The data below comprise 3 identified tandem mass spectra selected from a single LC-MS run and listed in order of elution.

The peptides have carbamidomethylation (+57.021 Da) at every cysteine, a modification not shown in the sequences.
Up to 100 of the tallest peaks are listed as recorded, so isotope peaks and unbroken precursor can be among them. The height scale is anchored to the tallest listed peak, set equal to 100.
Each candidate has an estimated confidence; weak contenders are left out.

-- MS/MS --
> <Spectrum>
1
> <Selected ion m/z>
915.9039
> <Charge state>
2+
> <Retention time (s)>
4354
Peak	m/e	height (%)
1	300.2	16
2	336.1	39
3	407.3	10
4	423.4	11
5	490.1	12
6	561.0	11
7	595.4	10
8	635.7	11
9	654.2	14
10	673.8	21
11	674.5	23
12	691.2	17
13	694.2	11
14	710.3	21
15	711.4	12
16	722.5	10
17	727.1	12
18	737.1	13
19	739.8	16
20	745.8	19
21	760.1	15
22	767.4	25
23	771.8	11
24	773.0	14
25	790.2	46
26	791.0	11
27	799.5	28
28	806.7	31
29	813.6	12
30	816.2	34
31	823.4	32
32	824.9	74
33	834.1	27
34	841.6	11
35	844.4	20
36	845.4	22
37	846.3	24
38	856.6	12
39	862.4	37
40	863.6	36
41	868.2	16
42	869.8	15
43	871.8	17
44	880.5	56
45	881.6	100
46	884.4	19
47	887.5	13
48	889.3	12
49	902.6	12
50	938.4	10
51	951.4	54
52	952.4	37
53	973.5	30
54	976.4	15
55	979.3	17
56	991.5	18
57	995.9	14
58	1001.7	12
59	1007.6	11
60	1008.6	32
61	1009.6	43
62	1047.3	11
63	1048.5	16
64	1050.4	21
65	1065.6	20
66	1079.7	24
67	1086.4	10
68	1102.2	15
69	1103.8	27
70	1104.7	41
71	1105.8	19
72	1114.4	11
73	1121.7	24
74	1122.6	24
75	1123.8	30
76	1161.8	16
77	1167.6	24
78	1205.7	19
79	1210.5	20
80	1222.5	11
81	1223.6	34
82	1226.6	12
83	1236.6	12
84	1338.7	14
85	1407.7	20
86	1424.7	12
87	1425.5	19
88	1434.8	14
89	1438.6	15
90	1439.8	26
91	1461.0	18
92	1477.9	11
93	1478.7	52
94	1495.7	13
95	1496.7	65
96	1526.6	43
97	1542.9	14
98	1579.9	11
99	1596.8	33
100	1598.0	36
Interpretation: SFASTDTGLQNNSTATSE [very strong, 99%]
PTMs: none | Elemental formula: C73H115N21O34 | Precursor error: +0.9 ppm | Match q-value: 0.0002 | Taxon: Schizosaccharomyces pombe | Order not shown by the fragments: S1-F2, A3-S4, T5-D6, S13-T14, T16-E18
Matched peaks:
b(9): 880.5
y(9): 951.4
y(3): 336.1
y(9)+i: 952.4
b(9)-H2O: 862.4
y(16)+i: 1598.0
y(16): 1596.8
b(10): 1008.6
y(8): 823.4
b(8): 767.4
y(11): 1121.7
b(7): 710.3
b(14)-NH3: 1407.7
b(10)-NH3: 991.5
y(14): 1438.6
b(15): 1495.7
b(14): 1424.7
b(7)+i: 711.4
b(12): 1236.6
y(12): 1222.5
y(4): 407.3
y(6): 595.4

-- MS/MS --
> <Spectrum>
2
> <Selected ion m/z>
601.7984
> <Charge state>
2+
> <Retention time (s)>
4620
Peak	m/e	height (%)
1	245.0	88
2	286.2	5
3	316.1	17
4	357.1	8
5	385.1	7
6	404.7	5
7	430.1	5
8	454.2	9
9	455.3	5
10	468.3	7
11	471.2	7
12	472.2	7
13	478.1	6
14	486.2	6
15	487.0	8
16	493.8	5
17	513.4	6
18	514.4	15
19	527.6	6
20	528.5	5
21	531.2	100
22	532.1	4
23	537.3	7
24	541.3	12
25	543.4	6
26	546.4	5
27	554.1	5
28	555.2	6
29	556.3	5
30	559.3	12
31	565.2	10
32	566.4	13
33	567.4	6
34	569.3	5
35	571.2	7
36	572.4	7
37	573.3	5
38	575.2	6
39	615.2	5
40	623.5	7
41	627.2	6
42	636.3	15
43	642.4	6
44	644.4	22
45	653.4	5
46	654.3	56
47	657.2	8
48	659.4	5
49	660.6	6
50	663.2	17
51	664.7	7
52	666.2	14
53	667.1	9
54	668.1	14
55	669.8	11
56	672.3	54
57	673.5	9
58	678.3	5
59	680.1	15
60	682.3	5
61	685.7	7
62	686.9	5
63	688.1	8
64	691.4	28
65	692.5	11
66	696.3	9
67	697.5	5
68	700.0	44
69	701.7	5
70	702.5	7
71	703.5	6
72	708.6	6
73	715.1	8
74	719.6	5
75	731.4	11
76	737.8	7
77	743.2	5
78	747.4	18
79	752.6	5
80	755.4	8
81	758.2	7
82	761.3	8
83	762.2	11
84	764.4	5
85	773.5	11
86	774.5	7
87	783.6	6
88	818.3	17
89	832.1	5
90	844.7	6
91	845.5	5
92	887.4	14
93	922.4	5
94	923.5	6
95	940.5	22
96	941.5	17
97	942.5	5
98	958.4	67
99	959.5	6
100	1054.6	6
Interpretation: VADVSSITNAPE [very strong, 99%]
PTMs: none | Elemental formula: C50H83N13O21 | Precursor error: -0.3 ppm | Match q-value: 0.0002 | Taxon: Schizosaccharomyces pombe | Order not shown by the fragments: V1-D3, P11-E12
Matched peaks:
y(5): 531.2
y(2): 245.0
b(10): 958.4
b(7)-H2O: 654.3
b(7): 672.3
y(6): 644.4
b(10)-H2O: 940.5
y(8): 818.3
y(3): 316.1
b(10)-H2O+i: 941.5
b(9): 887.4
b(6)-H2O: 541.3
b(6): 559.3
y(7): 731.4
b(8): 773.5
b(7)+i: 673.5
b(5)-H2O: 454.2
b(8)-H2O: 755.4
a(4): 357.1
b(4): 385.1
b(8)+i: 774.5
b(10)+i: 959.5
y(4): 430.1
b(3): 286.2
y(5)+i: 532.1

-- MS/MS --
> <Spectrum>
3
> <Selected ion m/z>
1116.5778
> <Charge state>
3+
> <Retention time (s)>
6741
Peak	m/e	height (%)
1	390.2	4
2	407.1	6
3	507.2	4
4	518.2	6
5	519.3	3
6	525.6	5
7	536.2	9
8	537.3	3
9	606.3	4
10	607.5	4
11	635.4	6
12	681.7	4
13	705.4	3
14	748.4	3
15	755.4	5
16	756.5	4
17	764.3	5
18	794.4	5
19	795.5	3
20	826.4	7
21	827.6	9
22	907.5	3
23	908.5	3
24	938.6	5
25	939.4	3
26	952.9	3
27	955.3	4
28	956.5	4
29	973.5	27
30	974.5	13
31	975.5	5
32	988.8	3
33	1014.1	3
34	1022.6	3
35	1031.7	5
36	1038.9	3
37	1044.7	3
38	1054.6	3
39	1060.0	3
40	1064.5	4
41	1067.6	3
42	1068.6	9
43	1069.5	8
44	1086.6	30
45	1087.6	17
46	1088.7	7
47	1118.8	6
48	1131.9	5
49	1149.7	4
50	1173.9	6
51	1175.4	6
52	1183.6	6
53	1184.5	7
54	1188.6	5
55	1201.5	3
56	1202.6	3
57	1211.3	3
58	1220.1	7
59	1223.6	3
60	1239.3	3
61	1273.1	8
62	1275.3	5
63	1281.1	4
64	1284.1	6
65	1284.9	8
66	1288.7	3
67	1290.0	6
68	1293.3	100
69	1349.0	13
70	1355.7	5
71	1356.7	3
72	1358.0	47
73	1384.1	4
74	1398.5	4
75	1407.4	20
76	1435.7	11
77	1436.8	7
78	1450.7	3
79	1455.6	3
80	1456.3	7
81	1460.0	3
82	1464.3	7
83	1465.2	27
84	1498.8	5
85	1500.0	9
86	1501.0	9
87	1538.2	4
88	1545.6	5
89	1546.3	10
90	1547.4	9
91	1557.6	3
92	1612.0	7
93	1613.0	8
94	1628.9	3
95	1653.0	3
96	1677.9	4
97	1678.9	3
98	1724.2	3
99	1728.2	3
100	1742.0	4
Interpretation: [Acetyl]-SQYDVEPLLSKAAILNKYADLPQNGKVMAE [very strong, 99%]
PTMs: acetylation on the N-terminus | Elemental formula: C149H239N37O48S | Precursor error: -0.1 ppm | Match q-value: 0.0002 | Taxon: Schizosaccharomyces pombe | Order not shown by the fragments: S1-Y3, V5-E6, P7-L15, N16-K17, Y18-A19, P22-Q23, G25-V27, M28-E30
Matched peaks:
b(24)^2: 1358.0
y(10): 1086.6
y(9): 973.5
b(24)-H2O^2 or y(25)-NH3^2: 1349.0
y(13): 1435.7
y(10)-H2O: 1068.6
b(4): 536.2
b(27)^2: 1500.0
y(13)+i: 1436.8
y(27)^2: 1464.3
y(11)-H2O: 1183.6
b(4)-H2O: 518.2
b(6): 764.3
b(12)-H2O: 1355.7
y(15): 1677.9
y(15)+i: 1678.9
y(11): 1201.5
y(7): 748.4
b(4)+i: 537.3
y(11)+i: 1202.6

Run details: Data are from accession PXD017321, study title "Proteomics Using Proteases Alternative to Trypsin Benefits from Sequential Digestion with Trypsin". The sample under study is from Schizosaccharomyces pombe OY26. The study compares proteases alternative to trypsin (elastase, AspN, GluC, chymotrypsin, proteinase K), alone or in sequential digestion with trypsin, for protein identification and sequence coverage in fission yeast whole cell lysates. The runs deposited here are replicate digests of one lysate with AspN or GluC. Sample details: strain: oy26; material: whole cell lysate; extract: in-gel digest with GluC. Proteins were subjected to digestion with Glu-C. Tandem mass spectra were obtained on LTQ Orbitrap Elite by means of CID fragmentation. Fragments were measured at unit resolution, so match them within 0.5 m/z.